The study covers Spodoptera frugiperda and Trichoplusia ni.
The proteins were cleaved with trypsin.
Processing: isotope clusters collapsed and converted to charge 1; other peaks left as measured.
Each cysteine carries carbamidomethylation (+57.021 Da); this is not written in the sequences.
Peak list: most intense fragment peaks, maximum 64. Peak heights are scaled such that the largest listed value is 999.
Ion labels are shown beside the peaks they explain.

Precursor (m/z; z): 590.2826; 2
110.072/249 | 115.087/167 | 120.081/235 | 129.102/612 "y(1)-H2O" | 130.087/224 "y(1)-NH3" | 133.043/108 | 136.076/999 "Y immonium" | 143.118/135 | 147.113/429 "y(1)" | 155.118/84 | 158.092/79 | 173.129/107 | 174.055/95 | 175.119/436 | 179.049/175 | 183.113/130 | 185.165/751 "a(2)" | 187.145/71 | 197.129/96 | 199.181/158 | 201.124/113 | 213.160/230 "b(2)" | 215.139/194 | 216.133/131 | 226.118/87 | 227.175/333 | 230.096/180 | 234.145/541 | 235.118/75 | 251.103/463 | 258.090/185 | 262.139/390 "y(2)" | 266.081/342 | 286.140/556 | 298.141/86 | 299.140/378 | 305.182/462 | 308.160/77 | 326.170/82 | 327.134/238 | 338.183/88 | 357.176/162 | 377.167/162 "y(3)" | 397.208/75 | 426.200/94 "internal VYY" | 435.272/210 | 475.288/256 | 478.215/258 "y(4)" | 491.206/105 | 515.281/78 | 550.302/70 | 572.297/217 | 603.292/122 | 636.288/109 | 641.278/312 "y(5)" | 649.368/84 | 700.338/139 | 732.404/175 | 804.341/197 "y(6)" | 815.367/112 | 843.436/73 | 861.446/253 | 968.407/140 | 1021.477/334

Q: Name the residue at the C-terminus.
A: K, that is, lysine.

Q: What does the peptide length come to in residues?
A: A total of 9 residues.

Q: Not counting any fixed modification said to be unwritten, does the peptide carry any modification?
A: No.

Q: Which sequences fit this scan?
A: LVYYYTDDK
Probability correct: 99%

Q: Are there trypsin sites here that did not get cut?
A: No, none.

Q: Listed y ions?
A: y1, y2, y3, y4, y5 and y6.

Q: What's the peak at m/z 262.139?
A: m/z 262.139 is y(2): the last 2 residues (DK), charge 1+.